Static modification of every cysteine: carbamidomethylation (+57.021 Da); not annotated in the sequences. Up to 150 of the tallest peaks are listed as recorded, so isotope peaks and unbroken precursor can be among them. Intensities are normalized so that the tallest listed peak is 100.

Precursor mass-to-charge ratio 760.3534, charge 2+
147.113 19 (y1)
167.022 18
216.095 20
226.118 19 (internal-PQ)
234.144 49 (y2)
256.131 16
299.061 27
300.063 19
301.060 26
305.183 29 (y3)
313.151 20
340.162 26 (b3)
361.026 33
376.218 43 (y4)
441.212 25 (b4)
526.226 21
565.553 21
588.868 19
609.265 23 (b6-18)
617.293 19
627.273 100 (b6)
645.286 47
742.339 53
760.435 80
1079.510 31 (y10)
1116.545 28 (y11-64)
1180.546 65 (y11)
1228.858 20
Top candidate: NPQTGEEM[Oxidation]QIAASK
Est. probability: 0.99
Modified residues: oxidation on M8
Chemical formula: C61H102N18O25S
Calculated monoisotopic mass: 1518.6984 Da
Precursor mass error: -4.1 ppm
Measured neutral mass: 1518.692 Da

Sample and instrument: Proteins were subjected to digestion with trypsin. The fragmentation method was HCD, and the measurements were made on Q Exactive HF.